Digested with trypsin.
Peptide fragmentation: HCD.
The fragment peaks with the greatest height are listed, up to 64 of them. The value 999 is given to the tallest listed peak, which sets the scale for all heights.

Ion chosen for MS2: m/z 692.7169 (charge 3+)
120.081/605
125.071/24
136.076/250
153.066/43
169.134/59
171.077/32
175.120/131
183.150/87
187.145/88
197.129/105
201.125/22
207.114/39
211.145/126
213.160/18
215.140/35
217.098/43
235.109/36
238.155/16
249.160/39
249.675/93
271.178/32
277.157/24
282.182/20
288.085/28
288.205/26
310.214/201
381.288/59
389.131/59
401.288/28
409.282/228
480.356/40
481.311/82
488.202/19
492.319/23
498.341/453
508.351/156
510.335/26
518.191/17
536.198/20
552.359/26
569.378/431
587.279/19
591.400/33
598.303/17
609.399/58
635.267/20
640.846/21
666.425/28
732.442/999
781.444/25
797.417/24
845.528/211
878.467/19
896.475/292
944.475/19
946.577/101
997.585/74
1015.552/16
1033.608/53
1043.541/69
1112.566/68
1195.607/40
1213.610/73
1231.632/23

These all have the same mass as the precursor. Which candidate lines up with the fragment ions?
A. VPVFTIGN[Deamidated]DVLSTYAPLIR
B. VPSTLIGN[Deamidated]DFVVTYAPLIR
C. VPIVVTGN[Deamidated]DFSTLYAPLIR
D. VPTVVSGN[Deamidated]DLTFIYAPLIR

Option C: VPIVVTGN[Deamidated]DFSTLYAPLIR.

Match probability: 98%
Peak assignments: 120.081 (Imm-F), 136.076 (Imm-Y), 169.134 (a2), 175.120 (y1), 183.150 (int(PI-28)), 187.145 (int(TL-28)), 197.129 (b2), 201.125 (int(VT)), 207.114 (int(FS-28)), 211.145 (int(PI)), 213.160 (int(IV)), 215.140 (int(TL)), 217.098 (int(FS-18)), 235.109 (int(FS)), 249.160 (int(LY-28)), 249.675 (y4^2), 271.178 (y2-17), 277.157 (int(LY)), 282.182 (int(APL)), 288.085 (int(GN[Deamidated]D)), 288.205 (y2), 310.214 (b3), 381.288 (a4), 389.131 (int(TGN[Deamidated]D)), 401.288 (y3), 409.282 (b4), 480.356 (a5), 481.311 (y4-17), 498.341 (y4), 508.351 (b5), 569.378 (y5), 609.399 (b6), 666.425 (b7), 732.442 (y6), 781.444 (b8), 845.528 (y7), 878.467 (b9-18), 896.475 (b9), 946.577 (y8), 1015.552 (a10), 1033.608 (y9), 1043.541 (b10), 1112.566 (b11-18), 1213.610 (b12-18), 1231.632 (b12)